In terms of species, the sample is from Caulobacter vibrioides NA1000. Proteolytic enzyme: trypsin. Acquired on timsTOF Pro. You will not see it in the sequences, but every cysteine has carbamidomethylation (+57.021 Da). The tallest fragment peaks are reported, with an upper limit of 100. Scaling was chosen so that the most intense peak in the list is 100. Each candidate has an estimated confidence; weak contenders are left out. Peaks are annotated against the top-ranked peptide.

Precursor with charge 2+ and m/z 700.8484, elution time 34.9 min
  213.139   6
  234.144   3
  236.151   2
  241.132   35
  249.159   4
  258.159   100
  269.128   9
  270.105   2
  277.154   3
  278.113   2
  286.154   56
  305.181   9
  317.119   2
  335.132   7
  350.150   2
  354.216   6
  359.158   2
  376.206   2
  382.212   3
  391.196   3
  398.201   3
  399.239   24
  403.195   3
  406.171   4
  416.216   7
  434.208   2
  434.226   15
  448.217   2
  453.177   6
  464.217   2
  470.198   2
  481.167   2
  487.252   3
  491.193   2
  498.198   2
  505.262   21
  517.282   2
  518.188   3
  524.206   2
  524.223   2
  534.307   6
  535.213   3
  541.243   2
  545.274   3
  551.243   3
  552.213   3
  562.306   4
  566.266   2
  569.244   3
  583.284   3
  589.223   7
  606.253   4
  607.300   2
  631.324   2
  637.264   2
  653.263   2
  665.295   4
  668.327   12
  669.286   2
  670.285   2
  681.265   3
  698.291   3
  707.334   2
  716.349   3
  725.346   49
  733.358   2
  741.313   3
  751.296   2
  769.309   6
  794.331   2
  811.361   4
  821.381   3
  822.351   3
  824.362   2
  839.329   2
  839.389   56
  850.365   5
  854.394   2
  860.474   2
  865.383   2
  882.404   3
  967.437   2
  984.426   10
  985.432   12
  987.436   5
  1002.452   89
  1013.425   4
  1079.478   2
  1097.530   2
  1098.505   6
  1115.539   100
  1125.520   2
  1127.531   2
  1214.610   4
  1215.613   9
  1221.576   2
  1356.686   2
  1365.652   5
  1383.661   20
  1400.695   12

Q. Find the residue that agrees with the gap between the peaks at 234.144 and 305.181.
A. The residue mass of alanine (A) is 71.037, which matches the gap of 71.037.

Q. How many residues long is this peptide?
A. The peptide is 12 residues long.

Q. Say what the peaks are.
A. 234.144: y2 +SK, 305.181: y3 +A, 434.226: y4 +E, 505.262: y5 +A, 668.327: y6 +Y, 725.346: y7 +G, 839.389: y8 +N, 1002.452: y9 +Y, 1115.539: y10 +I, 1214.610: y11 +V, 286.154: b2 +WV, 399.239: b3 +I, 562.306: b4 +Y, 733.358: b6 +NG, 416.216: y4-H2O, 487.252: y5-H2O, 707.334: y7-H2O, 821.381: y8-H2O, 822.351: y8-NH3, 984.426: y9-H2O, 985.432: y9-NH3, 1097.530: y10-H2O, 1098.505: y10-NH3, 716.349: b6-NH3, 1079.478: b9-NH3, 258.159: a2, 534.307: a4, 249.159: internal IY-CO, 277.154: internal IY, 278.113: internal YN, 359.158: internal AEAS, 391.196: internal IYN, 406.171: internal NGYA, 448.217: internal IYNG, 498.198: internal YNGY

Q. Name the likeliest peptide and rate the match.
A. WVIYNGYAEASK (confidence 99%)

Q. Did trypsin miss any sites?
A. There are none.

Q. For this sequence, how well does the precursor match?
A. From the calculated m/z, 700.8459, an error of +3.6 ppm follows.

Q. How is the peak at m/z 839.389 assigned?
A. The peak at m/z 839.389 comes from y8, that is, the last 8 residues (NGYAEASK), charge 1+.